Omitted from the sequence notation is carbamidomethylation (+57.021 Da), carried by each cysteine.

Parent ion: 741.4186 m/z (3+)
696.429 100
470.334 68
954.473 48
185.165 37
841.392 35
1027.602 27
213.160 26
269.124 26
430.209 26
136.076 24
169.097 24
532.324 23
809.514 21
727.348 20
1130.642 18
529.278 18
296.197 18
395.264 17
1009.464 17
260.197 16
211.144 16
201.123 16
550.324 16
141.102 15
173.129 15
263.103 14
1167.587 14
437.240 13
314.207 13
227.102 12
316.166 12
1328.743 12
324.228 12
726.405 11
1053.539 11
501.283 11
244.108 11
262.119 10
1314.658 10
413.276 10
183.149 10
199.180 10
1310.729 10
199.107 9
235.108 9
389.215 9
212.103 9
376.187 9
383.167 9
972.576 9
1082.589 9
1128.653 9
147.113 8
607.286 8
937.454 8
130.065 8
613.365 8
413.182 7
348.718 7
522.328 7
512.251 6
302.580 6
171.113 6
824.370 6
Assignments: y1 +K = 147.113 | y2 +L = 260.197 | y4 +PL = 470.334 | y6 +PE = 696.429 | y6++ = 348.718 | y7 +I = 809.514 | y8 +Y = 972.576 | y10 +GT = 1130.642 | y12 +PT = 1328.743 | b2 +LV = 213.160 | b3 +T = 314.207 | b4 +V = 413.276 | y12-H2O = 1310.729 | b3-H2O = 296.197 | b4-H2O = 395.264 | a2 = 185.165 | NPG internal = 269.124 | PLL internal = 324.228 | NPGN internal = 383.167 | IPEP internal = 437.240 | PEPLL internal = 550.324 | Imm-Y = 136.076
Peptide call: LVTVVNPGNPTGTYIPEPLLK (almost certain, 99%)
Modifications: none | Theoretical neutral mass: 2221.2358 Da | Precursor mass error: -0.8 ppm | Explained intensity: 46% | Cleavages seen: 11 of 20 | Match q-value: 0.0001 | Source protein: Aspartate aminotransferase (KK1_013742, A0A151SU34) | Neutral mass: 2221.234 Da | Residues whose order the peaks leave open: L1-V2, V5-N9, P10-T11, G12-T13, P16-E17, P18-L19

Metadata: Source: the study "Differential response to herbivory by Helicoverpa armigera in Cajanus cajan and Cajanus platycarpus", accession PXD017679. The sample material stems from Cajanus cajan. Experimental condition: material: leaf. The protease here was trypsin. Spectra from Q Exactive HF.